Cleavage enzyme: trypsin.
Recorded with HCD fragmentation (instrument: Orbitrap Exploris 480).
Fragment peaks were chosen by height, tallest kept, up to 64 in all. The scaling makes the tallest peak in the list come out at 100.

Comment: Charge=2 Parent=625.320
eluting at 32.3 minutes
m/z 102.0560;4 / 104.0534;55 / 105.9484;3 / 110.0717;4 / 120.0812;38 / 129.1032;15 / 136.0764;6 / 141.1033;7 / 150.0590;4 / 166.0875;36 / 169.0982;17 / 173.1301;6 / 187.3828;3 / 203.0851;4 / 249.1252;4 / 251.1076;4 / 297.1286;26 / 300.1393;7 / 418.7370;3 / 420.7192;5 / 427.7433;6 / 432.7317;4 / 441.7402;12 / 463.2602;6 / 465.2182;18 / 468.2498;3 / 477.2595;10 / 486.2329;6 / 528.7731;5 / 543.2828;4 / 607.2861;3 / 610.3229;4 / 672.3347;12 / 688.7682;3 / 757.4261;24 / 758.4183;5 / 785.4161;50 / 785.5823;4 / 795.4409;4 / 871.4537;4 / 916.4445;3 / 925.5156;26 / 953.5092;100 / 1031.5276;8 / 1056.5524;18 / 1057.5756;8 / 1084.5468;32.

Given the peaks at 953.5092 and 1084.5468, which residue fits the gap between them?
Spacing 131.0376 -> methionine (M), residue mass 131.0405.

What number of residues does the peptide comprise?
The peptide is 11 residues long.

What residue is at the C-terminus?
F, phenylalanine.

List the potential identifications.
1. GTVERELPAMF, 0.98

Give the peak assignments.
imm(E) 102.0560; imm(M) 104.0534; imm(F) 120.0812; internal-PA-CO 141.1033; y1 166.0875; internal-PA 169.0982; internal-AM 203.0851; y2 297.1286; internal-PAM 300.1393; b8-H2O²⁺ 432.7317; b8²⁺ 441.7402; y4 465.2182; b9-H2O²⁺ 468.2498; b9²⁺ 477.2595; b6 672.3347; a7 757.4261; b7 785.4161; a9 925.5156; b9 953.5092; a10 1056.5524; b10 1084.5468

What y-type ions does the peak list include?
y1, y2 and y4.

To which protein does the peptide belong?
Succinate dehydrogenase / fumarate reductase flavoprotein subunit (SAMN02745219_03089, A0A1M6L904, Desulfofundulus thermosubterraneus), residues 400 to 410.

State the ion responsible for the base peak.
m/z 953.5092, ion b9, the first 9 residues (GTVERELPA), charge 1+.

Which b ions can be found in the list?
b6, b7, b8, b9 and b10.